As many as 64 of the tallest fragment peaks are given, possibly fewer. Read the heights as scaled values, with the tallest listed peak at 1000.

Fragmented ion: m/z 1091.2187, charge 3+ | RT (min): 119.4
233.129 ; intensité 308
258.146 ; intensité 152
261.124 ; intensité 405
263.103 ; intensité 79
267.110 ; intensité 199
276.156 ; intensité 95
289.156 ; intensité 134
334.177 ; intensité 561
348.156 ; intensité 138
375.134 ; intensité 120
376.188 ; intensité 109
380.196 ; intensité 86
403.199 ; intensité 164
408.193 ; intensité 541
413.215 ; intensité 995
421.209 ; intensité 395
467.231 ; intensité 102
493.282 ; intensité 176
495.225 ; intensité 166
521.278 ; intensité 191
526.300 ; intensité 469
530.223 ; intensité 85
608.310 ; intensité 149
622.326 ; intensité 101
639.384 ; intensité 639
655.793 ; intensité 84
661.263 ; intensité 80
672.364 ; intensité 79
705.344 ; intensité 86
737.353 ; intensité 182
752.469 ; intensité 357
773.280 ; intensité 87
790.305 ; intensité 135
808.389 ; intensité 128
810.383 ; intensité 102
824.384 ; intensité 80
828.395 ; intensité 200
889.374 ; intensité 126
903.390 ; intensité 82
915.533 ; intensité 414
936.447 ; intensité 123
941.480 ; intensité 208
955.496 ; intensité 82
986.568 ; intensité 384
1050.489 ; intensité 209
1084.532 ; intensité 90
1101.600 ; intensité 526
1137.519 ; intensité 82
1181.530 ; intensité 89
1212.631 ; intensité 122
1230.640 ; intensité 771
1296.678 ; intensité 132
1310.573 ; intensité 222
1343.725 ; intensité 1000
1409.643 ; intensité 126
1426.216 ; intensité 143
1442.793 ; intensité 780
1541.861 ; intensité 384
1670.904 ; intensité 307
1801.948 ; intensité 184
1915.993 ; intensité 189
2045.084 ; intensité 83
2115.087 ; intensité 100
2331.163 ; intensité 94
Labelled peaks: 276.156 is y2 +EK, 413.215 is y3 +H, 526.300 is y4 +L, 639.384 is y5 +L, 752.469 is y6 +I, 915.533 is y7 +Y, 986.568 is y8 +A, 1101.600 is y9 +D, 1230.640 is y10 +E, 1343.725 is y11 +L, 672.364 is y11^2+, 1442.793 is y12 +V, 1541.861 is y13 +V, 1670.904 is y14 +E, 1801.948 is y15 +M, 1915.993 is y16 +N, 2115.087 is y18 +AQ, 2331.163 is y20 +TD, 1426.216 is y24^2+, 334.177 is b3 +GYL, 421.209 is b4 +S, 828.395 is b7 +PYF, 941.480 is b8 +I, 258.146 is y2-18, 1212.631 is y10-18, 403.199 is b4-18, 810.383 is b7-18, 233.129 is internal PY-28, 261.124 is internal PY, 267.110 is internal HE, 348.156 is internal SPY, 375.134 is internal NME, 380.196 is internal LHE, 408.193 is internal PYF, 493.282 is internal LLHE, 495.225 is internal SPYF, 521.278 is internal PYFI, 622.326 is internal PYFIT, 737.353 is internal PYFITD
First choice: GYLSPYFITDAQNMEVVLEDAYILLHEK 99%
Mods: none; Molecular formula: C151H227N33O46S; Calculated mass: 3270.6159 Da; Mass error: +5.6 ppm; Bonds covered: 20 of 27; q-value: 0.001; Neutral mass: 3270.634 Da; Residues the ladder does not order: G1-L3, P5-F7, T9-D10, A11-Q12, E27-K28

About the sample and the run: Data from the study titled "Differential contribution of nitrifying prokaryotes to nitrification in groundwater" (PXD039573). Experimental condition: material: groundwater filter biomass (0.2 µm); setting: karstic carbonate rock aquifer groundwater; extract: phenol-chloroform protein extract, in-gel tryptic digest. Protease: trypsin. Mass spectrometer Q Exactive HF, fragmentation HCD.